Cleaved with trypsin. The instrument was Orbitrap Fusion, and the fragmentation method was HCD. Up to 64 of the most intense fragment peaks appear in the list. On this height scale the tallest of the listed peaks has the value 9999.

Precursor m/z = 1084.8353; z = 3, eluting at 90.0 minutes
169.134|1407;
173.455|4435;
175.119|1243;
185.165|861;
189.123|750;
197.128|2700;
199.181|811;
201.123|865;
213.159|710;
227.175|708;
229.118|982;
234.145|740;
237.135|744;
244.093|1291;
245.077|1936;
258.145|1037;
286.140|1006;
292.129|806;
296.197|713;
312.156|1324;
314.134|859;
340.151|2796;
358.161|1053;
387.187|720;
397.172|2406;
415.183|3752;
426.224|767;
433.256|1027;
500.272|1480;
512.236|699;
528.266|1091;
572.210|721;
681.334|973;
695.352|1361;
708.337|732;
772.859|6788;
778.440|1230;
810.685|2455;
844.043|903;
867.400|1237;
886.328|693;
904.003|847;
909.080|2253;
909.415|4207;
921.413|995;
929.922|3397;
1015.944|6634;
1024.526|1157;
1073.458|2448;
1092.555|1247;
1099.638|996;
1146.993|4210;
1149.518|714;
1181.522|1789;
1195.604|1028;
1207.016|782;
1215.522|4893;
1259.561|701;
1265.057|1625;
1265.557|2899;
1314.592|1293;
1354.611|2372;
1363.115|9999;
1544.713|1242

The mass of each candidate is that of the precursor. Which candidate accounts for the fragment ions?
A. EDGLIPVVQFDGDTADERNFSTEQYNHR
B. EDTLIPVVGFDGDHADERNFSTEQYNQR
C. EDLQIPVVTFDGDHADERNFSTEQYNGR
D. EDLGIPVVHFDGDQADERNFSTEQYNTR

D - EDLGIPVVHFDGDQADERNFSTEQYNTR.

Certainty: secure, 99%
Identified fragments: 169.134 [int(PV-CO)], 175.119 [y1], 197.128 [int(PV)], 201.123 [int(DL-CO)], 229.118 [int(DL)], 237.135 [int(VH)], 244.093 [int(DQ)], 245.077 [b2], 286.140 [int(DLG)], 292.129 [int(QY)], 296.197 [int(PVV)], 340.151 [b3-H2O], 358.161 [b3], 387.187 [a4], 397.172 [b4-H2O], 415.183 [b4], 433.256 [int(PVVH)], 500.272 [a5], 528.266 [b5], 681.334 [y5], 695.352 [int(PVVHFD)], 708.337 [y11++], 772.859 [y12++], 921.413 [y15-NH3++], 929.922 [y15++], 1015.944 [y17++], 1073.458 [y18++], 1146.993 [y19++], 1207.016 [y20-NH3++], 1215.522 [y20++], 1259.561 [y10], 1265.057 [y21++], 1265.557 [y21++ 13C], 1314.592 [y22++], 1354.611 [y23-NH3++], 1363.115 [y23++], 1544.713 [y12]